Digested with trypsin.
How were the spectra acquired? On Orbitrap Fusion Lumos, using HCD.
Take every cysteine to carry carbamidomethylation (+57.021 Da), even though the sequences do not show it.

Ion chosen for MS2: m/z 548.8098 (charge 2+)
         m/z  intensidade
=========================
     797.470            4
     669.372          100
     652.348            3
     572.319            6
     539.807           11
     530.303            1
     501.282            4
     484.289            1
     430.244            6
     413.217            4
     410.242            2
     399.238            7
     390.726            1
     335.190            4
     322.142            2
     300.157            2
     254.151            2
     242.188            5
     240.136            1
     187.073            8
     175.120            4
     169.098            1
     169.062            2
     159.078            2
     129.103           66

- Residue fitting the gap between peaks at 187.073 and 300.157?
  The peaks are 113.084 apart, matching leucine or isoleucine (L/I) with residue mass 113.084.

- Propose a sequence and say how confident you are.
  EGLKPAAPSAR (99%)

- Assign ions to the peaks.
  175.12 -> y1, 430.24 -> y4, 501.28 -> y5, 572.32 -> y6, 669.37 -> y7, 335.19 -> y7^2+, 797.47 -> y8, 399.24 -> y8^2+, 484.29 -> y10^2+, 187.07 -> b2, 300.16 -> b3, 413.22 -> y4-17, 652.35 -> y7-17, 390.73 -> y8-17^2+, 169.06 -> b2-18, 410.24 -> b4-18, 254.15 -> b5-18^2+, 159.08 -> a2, 539.81 -> parent-18^2+, 169.10 -> int PA, 240.14 -> int PAA, 242.19 -> int LK

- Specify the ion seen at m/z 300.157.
  You are looking at b3 at m/z 300.157, which corresponds to the first 3 residues (EGL), charge 1+.

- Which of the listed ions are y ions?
  y1, y4, y5, y6, y7, y8 and y10.

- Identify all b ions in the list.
  b2 and b3.